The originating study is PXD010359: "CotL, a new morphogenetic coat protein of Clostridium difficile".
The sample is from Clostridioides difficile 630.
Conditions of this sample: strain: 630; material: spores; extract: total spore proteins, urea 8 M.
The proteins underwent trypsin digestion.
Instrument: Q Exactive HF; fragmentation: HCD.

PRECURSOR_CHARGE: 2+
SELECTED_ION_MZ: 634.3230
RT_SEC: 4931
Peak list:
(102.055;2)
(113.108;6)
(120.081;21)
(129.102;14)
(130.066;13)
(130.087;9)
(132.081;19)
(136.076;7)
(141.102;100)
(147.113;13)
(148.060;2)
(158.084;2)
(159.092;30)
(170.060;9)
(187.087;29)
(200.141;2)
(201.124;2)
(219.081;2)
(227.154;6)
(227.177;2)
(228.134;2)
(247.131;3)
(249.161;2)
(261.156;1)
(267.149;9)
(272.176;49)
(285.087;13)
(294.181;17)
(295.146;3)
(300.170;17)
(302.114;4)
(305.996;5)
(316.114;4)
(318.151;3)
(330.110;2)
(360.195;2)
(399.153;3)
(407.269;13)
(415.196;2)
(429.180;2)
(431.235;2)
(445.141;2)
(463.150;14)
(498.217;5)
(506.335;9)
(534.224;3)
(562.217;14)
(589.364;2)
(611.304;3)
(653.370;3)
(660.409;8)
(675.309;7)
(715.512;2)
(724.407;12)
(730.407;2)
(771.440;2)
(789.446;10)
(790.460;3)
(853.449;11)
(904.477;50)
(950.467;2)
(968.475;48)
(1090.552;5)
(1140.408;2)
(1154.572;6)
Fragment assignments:
147.113  y1+ +K
294.181  y2+ +F
407.269  y3+ +L
506.335  y4+ +V
653.370  y5+ +M(+15.99)
724.407  y6+ +A
853.449  y7+ +E
968.475  y8+ +D
1154.572  y9+ +W
300.170  b2+ +LW
415.196  b3+ +D
129.102  y1-H2O+
130.087  y1-NH3+
660.409  y6-CH4SO+
789.446  y7-CH4SO+
904.477  y8-CH4SO+
950.467  y8-H2O+
1090.552  y9-CH4SO+
272.176  a2+
316.114  internal DEA
318.151  internal AM(+15.99)V
360.195  internal M(+15.99)VL
431.235  internal AM(+15.99)VL
463.150  internal DEAM(+15.99)
102.055  immonium E
120.081  immonium F
159.092  immonium W
Peptide candidates:
- LWDEAM(+15.99)VLFK [0.99]
Modifications: oxidation on M6
Precursor error: -0.3 ppm
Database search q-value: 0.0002
Observed mass: 1266.631 Da